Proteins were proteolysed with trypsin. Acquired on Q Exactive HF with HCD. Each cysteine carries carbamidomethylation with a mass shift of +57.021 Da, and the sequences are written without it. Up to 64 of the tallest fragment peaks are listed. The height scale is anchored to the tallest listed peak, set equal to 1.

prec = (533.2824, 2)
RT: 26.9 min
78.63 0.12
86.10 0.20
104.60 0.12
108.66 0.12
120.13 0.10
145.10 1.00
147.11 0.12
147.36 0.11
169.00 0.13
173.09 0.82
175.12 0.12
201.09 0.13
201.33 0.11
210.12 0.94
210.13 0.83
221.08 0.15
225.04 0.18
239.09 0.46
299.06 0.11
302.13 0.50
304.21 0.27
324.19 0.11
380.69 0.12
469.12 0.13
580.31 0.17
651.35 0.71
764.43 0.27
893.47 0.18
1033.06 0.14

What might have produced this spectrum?
- TAEIAGNYVK (confidence 0.99)

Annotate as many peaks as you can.
145.10 a2
173.09 b2
651.35 y6
302.13 b3
764.43 y7
86.10 imm(L/I)
893.47 y8
580.31 y5
201.09 int(AE)
147.11 y1

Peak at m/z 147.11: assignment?
The m/z 147.11 peak is y1, meaning the last residue (K), charge 1+.

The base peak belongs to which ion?
The ion at m/z 145.10 is a2, corresponding to the first 2 residues (TA), charge 1+, minus CO.

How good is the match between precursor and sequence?
m/z calculated: 533.2824. Resulting error: 0.0 ppm.

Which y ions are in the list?
y1, y5, y6, y7 and y8.